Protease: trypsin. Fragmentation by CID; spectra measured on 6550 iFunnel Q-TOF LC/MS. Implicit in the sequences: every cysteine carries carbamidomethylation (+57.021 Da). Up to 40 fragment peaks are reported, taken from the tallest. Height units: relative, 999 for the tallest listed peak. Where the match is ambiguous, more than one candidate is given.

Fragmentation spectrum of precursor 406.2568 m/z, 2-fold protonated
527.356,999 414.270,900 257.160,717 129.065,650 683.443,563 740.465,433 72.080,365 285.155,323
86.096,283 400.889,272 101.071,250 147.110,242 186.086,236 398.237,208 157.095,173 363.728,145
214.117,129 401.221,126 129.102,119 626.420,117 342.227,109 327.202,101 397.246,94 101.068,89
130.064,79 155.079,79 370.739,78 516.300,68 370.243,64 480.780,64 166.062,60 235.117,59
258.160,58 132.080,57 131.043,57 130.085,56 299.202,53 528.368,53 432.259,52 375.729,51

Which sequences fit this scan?
  AGGVLPGIK (prob. 99%)

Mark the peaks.
72.080 [immonium V] | 86.096 [immonium L/I] | 101.071 [a2] | 129.065 [b2] | 129.102 [y1-H2O] | 130.085 [y1-NH3] | 147.110 [y1] | 155.079 [internal-PG] | 157.095 [internal-GV] | 186.086 [b3] | 214.117 [internal-GGV] | 257.160 [a4] | 285.155 [b4] | 327.202 [internal-GGVL] | 342.227 [y7(2+)] | 370.243 [a5] | 370.739 [y8(2+)] | 397.246 [parent-H2O(2+)] | 398.237 [b5] | 414.270 [y4] | 527.356 [y5] | 626.420 [y6] | 683.443 [y7] | 740.465 [y8]

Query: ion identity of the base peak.
It is y5 at m/z 527.356: the last 5 residues (LPGIK), charge 1+.

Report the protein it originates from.
Fructose-bisphosphate aldolase (L484_013807, W9R450, Morus notabilis), residues 95 to 103.